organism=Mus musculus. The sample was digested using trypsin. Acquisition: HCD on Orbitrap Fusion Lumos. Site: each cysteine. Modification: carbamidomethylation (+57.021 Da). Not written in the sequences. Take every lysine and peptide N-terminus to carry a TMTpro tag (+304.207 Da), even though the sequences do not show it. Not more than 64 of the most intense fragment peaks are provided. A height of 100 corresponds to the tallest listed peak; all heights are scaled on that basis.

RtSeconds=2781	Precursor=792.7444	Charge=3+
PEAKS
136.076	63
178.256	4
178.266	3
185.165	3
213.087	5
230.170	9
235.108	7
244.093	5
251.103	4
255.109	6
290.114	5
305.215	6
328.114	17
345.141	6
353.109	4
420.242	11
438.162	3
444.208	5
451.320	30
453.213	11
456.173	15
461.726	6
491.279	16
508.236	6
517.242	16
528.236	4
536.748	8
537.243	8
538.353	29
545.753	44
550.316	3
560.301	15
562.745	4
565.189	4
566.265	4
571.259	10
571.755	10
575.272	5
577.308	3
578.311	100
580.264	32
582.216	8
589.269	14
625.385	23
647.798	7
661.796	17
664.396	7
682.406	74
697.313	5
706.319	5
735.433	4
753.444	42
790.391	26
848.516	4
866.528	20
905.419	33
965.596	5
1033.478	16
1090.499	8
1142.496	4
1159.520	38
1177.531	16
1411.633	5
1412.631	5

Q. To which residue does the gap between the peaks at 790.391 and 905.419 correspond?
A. The residue matching the gap of 115.028 is aspartate (D), residue mass 115.027.

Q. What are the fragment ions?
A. [(578.311, "b3"), (682.406, "y4"), (136.076, "imm Y"), (753.444, "y5"), (1159.520, "b9-H2O"), (905.419, "b6"), (451.320, "y1"), (538.353, "y2"), (790.391, "b5"), (625.385, "y3"), (866.528, "y6"), (328.114, "internal PDD"), (1033.478, "b7"), (491.279, "b2"), (1177.531, "b9"), (456.173, "internal PDDQ"), (560.301, "b3-H2O"), (420.242, "b1"), (1090.499, "b8"), (664.396, "y4-H2O"), (235.108, "internal YA"), (305.215, "cleaved tag"), (244.093, "internal DQ"), (1412.631, "b11 13C"), (965.596, "y7"), (213.087, "internal PD"), (1411.633, "b11"), (735.433, "y5-H2O"), (251.103, "internal SY"), (848.516, "y6-H2O"), (550.316, "a3")]

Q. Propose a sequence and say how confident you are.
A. DASPDDQGSYAVIAGSSK
Probability correct: 0.99

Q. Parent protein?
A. Myosin-binding protein C, cardiac-type (Mybpc3, O70468), residues 70 to 87.